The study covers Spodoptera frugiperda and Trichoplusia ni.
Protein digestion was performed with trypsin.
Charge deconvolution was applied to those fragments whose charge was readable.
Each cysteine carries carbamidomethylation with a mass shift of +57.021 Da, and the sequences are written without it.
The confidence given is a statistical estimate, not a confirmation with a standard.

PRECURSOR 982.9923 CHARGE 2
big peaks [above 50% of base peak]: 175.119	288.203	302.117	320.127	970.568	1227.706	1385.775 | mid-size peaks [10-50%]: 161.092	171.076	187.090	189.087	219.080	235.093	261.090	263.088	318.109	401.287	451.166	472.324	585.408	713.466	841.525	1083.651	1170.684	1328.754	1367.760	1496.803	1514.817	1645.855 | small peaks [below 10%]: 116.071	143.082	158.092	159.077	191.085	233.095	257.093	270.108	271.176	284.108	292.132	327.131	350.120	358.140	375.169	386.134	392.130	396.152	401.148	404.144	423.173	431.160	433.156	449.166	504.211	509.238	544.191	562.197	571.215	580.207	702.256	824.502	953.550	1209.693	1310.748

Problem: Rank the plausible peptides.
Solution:
#1 TSMMEGTGSLEQQLAILR 99%

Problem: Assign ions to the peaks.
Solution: 1385.775 [y13], 302.117 [b3-H2O], 1227.706 [y11], 175.119 [y1], 288.203 [y2], 970.568 [y8], 320.127 [b3], 1514.817 [y14], 841.525 [y7], 472.324 [y4], 1083.651 [y9], 401.287 [y3], 1170.684 [y10], 1328.754 [y12], 261.090 [ME internal], 189.087 [b2], 585.408 [y5], 713.466 [y6], 1367.760 [y13-H2O], 263.088 [MM internal], 1496.803 [y14-H2O], 235.093 [MM-CO internal], 1645.855 [y15], 171.076 [b2-H2O], 161.092 [a2], 219.080 [SM internal], 451.166 [b4], 392.130 [MME internal], 233.095 [ME-CO internal], 824.502 [y7-NH3], 271.176 [y2-NH3], 350.120 [SMM internal], 562.197 [b5-H2O], 1209.693 [y11-H2O], 433.156 [b4-H2O], 292.132 [a3], 191.085 [SM-CO internal], 423.173 [a4], 580.207 [b5], 159.077 [GT internal], 158.092 [y1-NH3], 953.550 [y8-NH3], 1310.748 [y12-H2O]

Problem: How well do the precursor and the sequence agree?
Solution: A theoretical m/z of 982.9926 puts the error at -0.3 ppm.

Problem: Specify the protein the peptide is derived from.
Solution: Spectrin alpha chain isoform X1 (LOC118262349, A0A9R0DVP7, Spodoptera frugiperda), residues 2207 to 2224.